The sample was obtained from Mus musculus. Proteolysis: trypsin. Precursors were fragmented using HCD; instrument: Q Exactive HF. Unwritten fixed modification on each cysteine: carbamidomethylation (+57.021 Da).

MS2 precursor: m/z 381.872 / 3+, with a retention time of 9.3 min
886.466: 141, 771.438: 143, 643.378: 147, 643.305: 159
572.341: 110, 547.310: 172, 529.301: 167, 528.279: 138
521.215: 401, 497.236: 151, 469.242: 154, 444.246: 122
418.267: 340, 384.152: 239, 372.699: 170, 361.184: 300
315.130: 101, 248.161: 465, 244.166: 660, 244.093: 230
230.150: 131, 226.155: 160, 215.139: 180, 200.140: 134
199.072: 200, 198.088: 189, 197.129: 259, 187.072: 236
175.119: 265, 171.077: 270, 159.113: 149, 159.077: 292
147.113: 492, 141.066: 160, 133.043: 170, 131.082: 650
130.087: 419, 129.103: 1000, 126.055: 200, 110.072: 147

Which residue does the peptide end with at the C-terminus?
K (lysine).

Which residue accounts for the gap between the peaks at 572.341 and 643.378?
The spacing comes out at 71.037. That corresponds to alanine (A), residue mass 71.037.

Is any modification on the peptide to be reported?
Negative.

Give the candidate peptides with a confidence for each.
VSADGAAKAEPK, probability 99%

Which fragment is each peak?
129.103 y1-H2O; 244.166 y2; 147.113 y1; 130.087 y1-NH3; 244.093 ADG internal; 226.155 y2-H2O; 159.113 a2; 643.378 y6; 771.438 y8; 886.466 y9; 230.150 a3; 444.246 y4; 572.341 y5; 315.130 ADGA internal

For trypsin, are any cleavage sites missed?
1 in total, after K8.

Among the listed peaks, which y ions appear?
y1, y2, y4, y5, y6, y8 and y9.